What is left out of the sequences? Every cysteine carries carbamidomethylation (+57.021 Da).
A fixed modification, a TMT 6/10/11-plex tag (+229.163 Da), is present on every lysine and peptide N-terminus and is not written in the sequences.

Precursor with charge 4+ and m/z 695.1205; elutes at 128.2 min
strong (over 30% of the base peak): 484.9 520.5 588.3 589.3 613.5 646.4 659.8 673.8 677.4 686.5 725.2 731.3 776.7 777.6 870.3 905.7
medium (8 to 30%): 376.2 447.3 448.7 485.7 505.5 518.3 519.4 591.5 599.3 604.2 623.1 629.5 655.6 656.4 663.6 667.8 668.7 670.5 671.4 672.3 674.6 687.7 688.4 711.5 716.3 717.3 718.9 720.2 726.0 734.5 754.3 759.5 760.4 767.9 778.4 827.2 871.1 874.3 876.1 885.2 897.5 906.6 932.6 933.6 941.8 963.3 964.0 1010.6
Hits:
- SGVDQHDAWNQTTVIHLQAAK (99%)
Elemental formula: C116[13C]8H195N33[15N]2O37; Calculated mass: 2776.4662 Da; Backbone bonds with an ion: 15 of 20; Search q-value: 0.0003; Protein match: Peroxisomal acyl-coenzyme A oxidase 2 (Acox2, P97562); Position in protein: 524-544; Order taken from the database: S1-D4, T12-V14
Identified fragments:
- 376.2: y1
- 447.3: y2
- 484.9: b7(2+)
- 518.3: y3
- 520.5: b8(2+)
- 588.3: b4
- 589.3: b4 M+1
- 613.5: b9(2+)
- 646.4: y4
- 670.5: b10(2+)
- 673.8: b16(3+)
- 716.3: b5
- 717.3: b5 M+1
- 720.2: y11(2+)
- 734.5: b11(2+)
- 759.5: y5
- 776.7: y12(2+)
- 870.3: y13(2+)
- 885.2: b14(2+)
- 905.7: y14(2+)
- 941.8: b15(2+)
- 963.3: y15(2+)

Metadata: The sample originates from Rattus norvegicus. The digestion used trypsin. Instrument used: Orbitrap Fusion Lumos. Fragmentation used: CID. Fragment masses are of low resolution, good to about 0.5 m/z.